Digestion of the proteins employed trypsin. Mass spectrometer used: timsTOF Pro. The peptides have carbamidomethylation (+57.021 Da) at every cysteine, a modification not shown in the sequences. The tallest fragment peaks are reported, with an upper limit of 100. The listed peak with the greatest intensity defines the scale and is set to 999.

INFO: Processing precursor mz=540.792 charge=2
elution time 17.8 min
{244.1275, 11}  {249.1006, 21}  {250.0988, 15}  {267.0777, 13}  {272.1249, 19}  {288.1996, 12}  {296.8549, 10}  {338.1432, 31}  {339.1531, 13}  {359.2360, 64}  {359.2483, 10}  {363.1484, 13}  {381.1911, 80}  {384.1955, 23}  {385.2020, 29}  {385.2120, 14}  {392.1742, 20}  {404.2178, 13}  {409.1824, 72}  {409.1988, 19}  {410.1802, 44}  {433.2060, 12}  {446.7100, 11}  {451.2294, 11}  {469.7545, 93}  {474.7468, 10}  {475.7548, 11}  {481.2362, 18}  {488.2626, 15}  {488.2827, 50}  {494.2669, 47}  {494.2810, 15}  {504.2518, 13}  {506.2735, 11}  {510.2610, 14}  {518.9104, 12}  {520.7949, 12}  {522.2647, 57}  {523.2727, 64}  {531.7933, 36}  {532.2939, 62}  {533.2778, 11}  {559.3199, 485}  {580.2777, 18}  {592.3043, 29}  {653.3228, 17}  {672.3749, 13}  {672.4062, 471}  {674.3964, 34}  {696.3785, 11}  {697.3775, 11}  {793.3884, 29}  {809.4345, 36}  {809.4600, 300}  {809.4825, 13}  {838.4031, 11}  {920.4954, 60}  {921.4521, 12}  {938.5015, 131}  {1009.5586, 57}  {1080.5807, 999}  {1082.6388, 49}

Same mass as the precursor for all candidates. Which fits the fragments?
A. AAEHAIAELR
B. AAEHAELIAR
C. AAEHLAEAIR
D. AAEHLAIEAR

C, peptide AAEHLAEAIR. Matched b and y fragment ions: 10 for A, 8 for B, 13 for C and 10 for D.

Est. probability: 0.99
Assigned peaks:
m/z 288.20: y2
m/z 359.24: y3
m/z 488.28: y4
m/z 559.32: y5
m/z 672.41: y6
m/z 809.46: y7
m/z 938.50: y8
m/z 469.75: y8^2
m/z 1009.56: y9
m/z 272.12: b3
m/z 409.18: b4
m/z 522.26: b5
m/z 793.39: b8
m/z 920.50: y8-H2O
m/z 504.25: b5-H2O
m/z 244.13: a3
m/z 531.79: precursor-H2O^2
m/z 1080.58: precursor
m/z 338.14: internal AEH
m/z 451.23: internal AEHL